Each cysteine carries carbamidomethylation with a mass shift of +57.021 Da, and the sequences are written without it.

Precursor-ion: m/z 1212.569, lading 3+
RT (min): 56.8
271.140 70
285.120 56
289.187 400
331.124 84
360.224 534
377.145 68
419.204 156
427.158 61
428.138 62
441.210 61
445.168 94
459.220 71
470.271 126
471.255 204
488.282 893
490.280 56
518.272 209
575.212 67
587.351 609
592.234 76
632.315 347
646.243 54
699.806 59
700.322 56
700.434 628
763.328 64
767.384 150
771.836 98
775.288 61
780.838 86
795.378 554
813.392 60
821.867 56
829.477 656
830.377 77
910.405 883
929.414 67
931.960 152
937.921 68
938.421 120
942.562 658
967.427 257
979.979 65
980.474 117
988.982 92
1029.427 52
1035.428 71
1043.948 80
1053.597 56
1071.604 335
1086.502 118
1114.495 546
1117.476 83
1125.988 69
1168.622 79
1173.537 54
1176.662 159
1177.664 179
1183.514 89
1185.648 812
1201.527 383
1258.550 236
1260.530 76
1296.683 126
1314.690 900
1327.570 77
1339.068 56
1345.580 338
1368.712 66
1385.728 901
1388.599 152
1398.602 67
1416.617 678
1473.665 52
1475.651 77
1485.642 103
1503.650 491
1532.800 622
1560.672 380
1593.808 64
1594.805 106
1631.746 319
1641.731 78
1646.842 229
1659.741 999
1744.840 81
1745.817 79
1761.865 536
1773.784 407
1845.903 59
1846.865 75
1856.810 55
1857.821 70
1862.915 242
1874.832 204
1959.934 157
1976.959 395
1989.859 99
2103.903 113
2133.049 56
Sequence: FDRVNYN[Deamidated]GFSGSASGVNTN[Deamidated]NFAENELELVQAAAK
Match probability: 0.90
Other possibilities: FDRVNYN[Deamidated]GFSGSASGVNTNN[Deamidated]FAENELELVQAAAK, 0.10
The peaks do not settle the modification site.
Elemental formula: C157H235N43O57 | Theoretical neutral mass: 3634.6812 Da | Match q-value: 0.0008
Assigned peaks, assuming the first:
mz,ion
289.187,y3
360.224,y4
488.282,y5
587.351,y6
700.434,y7
829.477,y8
942.562,y9
1071.604,y10
1185.648,y11
1314.690,y12
1385.728,y13
1532.800,y14
1646.842,y15
1761.865,y16
1862.915,y17
931.960,y17++
1976.959,y18
988.982,y18++
2133.049,y20
419.204,b3
518.272,b4
632.315,b5
795.378,b6
910.405,b7
967.427,b8
1114.495,b9
1201.527,b10
1258.550,b11
1345.580,b12
1416.617,b13
1503.650,b14
1560.672,b15
780.838,b15++
1659.741,b16
830.377,b16++
1773.784,b17
1874.832,b18
937.921,b18++
1989.859,b19
2103.903,b20
1125.988,b21++
471.255,y5-NH3
1053.597,y10-H2O
1168.622,y11-NH3
1296.683,y12-H2O
1368.712,y13-NH3
1845.903,y17-NH3
1959.934,y18-NH3
979.979,y18-H2O++
980.474,y18-NH3++
1183.514,b10-H2O
1327.570,b12-H2O
1398.602,b13-H2O
699.806,b13-H2O++
1485.642,b14-H2O
771.836,b15-H2O++
1641.731,b16-H2O
821.867,b16-NH3++
1856.810,b18-H2O
929.414,b18-NH3++
1043.948,b20-NH3++
1117.476,b21-NH3++
1339.068,b25-NH3++
490.280,a4
767.384,a6
1086.502,a9
1173.537,a10
1475.651,a14
1631.746,a16
271.140,int. GVN
331.124,int. NTN[Deamidated]
377.145,int. N[Deamidated]NF
445.168,int. NTN[Deamidated]N
938.421,b18++ isotope
1857.821,b18-H2O isotope

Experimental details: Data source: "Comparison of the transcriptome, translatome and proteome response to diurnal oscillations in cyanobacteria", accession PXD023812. Material from Synechocystis sp. PCC 6803 substr. GT-I was analysed. The study asks why oscillating transcription under day-night cycles does not translate into oscillating protein levels in cyanobacteria. Synechocystis sp. PCC 6803 was grown in a turbidostat photobioreactor under an artificial sinusoidal day-night light regime and sampled at five diurnal time points in duplicate. The runs are the shotgun proteomics layer of a transcriptome, translatome and proteome comparison. The sample: strain: PCC 6803 substrain GT-I; material: cells; medium: BG-11; setting: turbidostat photobioreactor, artificial day-night light regime, 7% CO2. Enzyme: trypsin. Data were collected with HCD fragmentation on Q Exactive HF.